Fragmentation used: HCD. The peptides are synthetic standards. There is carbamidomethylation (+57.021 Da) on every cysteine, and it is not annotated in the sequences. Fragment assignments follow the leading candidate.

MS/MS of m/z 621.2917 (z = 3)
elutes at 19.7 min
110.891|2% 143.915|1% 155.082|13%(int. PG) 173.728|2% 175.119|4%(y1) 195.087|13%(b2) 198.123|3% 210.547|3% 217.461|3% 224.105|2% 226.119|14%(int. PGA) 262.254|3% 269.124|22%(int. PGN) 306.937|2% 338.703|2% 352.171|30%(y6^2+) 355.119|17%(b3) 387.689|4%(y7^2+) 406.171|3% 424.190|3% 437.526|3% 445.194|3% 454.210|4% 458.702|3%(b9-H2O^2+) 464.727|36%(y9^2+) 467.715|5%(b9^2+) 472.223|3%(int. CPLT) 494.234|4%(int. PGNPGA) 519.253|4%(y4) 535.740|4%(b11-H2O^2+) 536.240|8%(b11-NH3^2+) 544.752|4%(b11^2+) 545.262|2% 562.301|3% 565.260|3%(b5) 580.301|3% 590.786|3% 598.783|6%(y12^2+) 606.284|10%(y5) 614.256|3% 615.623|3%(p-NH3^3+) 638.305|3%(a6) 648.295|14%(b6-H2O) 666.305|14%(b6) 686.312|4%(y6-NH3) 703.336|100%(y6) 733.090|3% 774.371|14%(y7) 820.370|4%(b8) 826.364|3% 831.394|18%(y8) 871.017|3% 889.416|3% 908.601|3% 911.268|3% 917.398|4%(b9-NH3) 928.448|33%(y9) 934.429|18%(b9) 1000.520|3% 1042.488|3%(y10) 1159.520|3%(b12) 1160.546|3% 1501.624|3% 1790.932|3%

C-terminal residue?
R = arginine.

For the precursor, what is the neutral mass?
In daltons, 1860.853, from (m/z − 1.00728) × 3.

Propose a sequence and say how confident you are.
GHCPLTPGNPGAPSSQER, 99%